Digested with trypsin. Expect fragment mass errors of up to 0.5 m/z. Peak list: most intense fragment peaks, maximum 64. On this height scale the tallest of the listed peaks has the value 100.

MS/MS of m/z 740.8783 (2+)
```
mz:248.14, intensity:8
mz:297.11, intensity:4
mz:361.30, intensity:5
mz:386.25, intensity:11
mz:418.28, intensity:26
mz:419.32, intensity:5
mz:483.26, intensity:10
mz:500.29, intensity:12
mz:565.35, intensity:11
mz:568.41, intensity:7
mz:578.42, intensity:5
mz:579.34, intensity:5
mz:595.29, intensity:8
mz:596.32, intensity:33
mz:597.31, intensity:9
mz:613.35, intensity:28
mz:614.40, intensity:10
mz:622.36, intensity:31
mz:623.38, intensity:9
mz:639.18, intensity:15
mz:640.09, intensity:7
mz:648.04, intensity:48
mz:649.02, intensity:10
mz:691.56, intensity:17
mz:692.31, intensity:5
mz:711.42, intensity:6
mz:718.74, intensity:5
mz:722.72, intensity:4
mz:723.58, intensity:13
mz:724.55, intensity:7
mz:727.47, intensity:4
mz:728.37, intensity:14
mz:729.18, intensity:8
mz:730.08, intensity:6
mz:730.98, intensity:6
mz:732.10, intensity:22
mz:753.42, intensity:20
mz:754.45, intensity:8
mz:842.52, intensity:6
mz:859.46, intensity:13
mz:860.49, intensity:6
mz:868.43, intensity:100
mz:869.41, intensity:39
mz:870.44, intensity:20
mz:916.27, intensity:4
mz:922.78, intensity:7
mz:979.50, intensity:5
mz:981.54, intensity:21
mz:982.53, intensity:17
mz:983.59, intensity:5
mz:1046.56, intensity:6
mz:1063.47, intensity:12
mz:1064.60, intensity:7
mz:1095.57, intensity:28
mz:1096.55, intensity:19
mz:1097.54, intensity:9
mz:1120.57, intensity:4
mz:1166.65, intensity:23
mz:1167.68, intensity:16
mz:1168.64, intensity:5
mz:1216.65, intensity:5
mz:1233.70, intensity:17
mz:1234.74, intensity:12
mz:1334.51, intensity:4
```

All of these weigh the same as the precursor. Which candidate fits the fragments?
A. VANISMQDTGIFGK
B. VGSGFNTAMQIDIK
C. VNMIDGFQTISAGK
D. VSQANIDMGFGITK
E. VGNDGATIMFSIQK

Answer: D, VSQANIDMGFGITK.

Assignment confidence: 99%
Peak identities:
* 248.14 = y2
* 361.30 = y3
* 418.28 = y4
* 565.35 = y5
* 622.36 = y6
* 753.42 = y7
* 868.43 = y8
* 981.54 = y9
* 1095.57 = y10
* 1166.65 = y11
* 648.04 = y12^2
* 691.56 = y13^2
* 386.25 = b4
* 500.29 = b5
* 613.35 = b6
* 728.37 = b7
* 859.46 = b8
* 1063.47 = b10
* 1120.57 = b11
* 1233.70 = b12
* 1334.51 = b13
* 297.11 = b3-18
* 483.26 = b5-17
* 595.29 = b6-18
* 596.32 = b6-17
* 711.42 = b7-17
* 842.52 = b8-17
* 1046.56 = b10-17
* 1216.65 = b12-17
* 732.10 = precursor-18^2
* 419.32 = y4 isotope
* 597.31 = b6-17 isotope
* 614.40 = b6 isotope
* 623.38 = y6 isotope
* 729.18 = b7 isotope
* 754.45 = y7 isotope
* 860.49 = b8 isotope
* 869.41 = y8 isotope
* 1064.60 = b10 isotope
* 1096.55 = y10 isotope
* 1167.68 = y11 isotope
* 1234.74 = b12 isotope